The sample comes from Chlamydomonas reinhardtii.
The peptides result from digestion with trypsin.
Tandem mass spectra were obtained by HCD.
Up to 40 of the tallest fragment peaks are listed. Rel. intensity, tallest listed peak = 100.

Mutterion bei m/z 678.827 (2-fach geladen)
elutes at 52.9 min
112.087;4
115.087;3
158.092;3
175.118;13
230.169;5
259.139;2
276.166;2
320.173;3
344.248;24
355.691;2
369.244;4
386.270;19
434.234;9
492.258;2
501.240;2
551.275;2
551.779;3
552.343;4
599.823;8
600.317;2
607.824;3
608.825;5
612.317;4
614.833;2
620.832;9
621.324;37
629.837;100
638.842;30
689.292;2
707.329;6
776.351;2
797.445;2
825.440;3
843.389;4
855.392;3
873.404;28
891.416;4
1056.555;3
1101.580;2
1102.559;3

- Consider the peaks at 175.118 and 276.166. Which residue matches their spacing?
  gap=101.048; residue=threonine (T); residue mass=101.048

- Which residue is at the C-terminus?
  Arginine (R)

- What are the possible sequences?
  [+229.1629]-RPS[+79.9663]GSEASTR (0.98)

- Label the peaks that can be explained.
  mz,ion
175.118,y1+
276.166,y2+
434.234,y4+
707.329,y7+
386.270,b1+
158.092,y1-NH3+
259.139,y2-NH3+
873.404,y9-H3PO4+
552.343,b3-H3PO4+
825.440,b6-H3PO4+
492.258,b8-H3PO4++
629.837,precursor-H3PO4++
112.087,imm R-NH3
230.169,cleaved tag

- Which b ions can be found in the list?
  b1.

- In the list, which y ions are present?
  y1, y2, y4 and y7.

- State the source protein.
  Inositol polyphosphate-related phosphatase domain-containing protein (CHLRE_11g467546v5, A0A2K3D791), residues 106 to 115.